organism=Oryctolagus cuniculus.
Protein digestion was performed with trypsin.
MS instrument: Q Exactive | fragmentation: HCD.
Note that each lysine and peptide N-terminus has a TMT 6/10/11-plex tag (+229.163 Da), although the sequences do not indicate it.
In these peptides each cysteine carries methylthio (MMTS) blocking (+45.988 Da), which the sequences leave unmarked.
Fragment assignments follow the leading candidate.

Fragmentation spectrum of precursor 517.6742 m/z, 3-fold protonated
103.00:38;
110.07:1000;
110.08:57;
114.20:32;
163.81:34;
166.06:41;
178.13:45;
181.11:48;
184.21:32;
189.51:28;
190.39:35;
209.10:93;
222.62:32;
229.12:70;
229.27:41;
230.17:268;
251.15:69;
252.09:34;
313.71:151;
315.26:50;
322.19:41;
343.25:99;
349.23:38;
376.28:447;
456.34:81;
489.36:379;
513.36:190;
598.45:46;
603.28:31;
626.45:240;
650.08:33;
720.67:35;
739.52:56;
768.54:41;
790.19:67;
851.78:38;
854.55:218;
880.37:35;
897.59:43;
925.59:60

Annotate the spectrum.
110.07: Imm-H, 181.11: internal AH-CO, 209.10: internal AH, 229.12: internal LD, 230.17: intact tag, 251.15: internal HL, 313.71: y3(2+), 315.26: a1, 322.19: internal AHL, 343.25: b1, 349.23: y4(2+), 376.28: y1, 456.34: b2, 489.36: y2, 513.36: b3, 598.45: a4, 626.45: b4, 739.52: b5, 854.55: b6, 925.59: b7

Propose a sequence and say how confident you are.
1) ILGLLDAHLK, 0.99

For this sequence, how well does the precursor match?
Calculated m/z 517.6727 implies an error of +3.0 ppm.